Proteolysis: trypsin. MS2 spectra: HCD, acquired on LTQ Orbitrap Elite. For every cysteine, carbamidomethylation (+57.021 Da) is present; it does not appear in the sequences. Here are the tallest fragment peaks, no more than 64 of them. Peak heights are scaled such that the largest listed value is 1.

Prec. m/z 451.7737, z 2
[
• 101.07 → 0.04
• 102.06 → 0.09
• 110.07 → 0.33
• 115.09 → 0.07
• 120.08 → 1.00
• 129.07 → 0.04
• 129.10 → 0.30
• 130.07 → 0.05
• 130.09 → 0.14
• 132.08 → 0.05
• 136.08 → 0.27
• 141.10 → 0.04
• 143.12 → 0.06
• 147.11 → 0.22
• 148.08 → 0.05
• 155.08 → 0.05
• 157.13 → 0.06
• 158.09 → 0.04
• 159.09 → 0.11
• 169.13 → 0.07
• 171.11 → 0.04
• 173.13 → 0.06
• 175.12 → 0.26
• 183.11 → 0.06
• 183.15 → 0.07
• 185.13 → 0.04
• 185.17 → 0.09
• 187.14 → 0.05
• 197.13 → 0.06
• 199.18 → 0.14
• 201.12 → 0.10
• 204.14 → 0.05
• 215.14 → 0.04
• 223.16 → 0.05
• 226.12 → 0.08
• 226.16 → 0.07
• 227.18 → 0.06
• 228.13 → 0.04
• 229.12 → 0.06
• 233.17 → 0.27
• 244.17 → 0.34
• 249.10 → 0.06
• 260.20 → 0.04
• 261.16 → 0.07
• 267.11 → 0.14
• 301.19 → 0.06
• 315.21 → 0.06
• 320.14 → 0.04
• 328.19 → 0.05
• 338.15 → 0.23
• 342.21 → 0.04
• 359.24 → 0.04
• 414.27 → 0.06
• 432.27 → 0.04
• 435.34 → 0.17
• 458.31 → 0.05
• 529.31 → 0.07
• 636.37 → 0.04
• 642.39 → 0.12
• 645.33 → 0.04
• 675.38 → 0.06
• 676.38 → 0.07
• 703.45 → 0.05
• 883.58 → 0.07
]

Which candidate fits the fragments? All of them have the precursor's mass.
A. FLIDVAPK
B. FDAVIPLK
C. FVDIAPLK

Answer: A, FLIDVAPK.

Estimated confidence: 99%
Assigned peaks: 120.08 [immonium F]; 244.17 [y2]; 129.10 [y1-H2O]; 233.17 [a2]; 147.11 [y1]; 130.09 [y1-NH3]; 642.39 [y6]; 226.16 [y2-H2O]; 261.16 [b2]; 529.31 [y5]; 315.21 [y3]; 414.27 [y4]; 328.19 [int. IDV]; 342.21 [int. LID]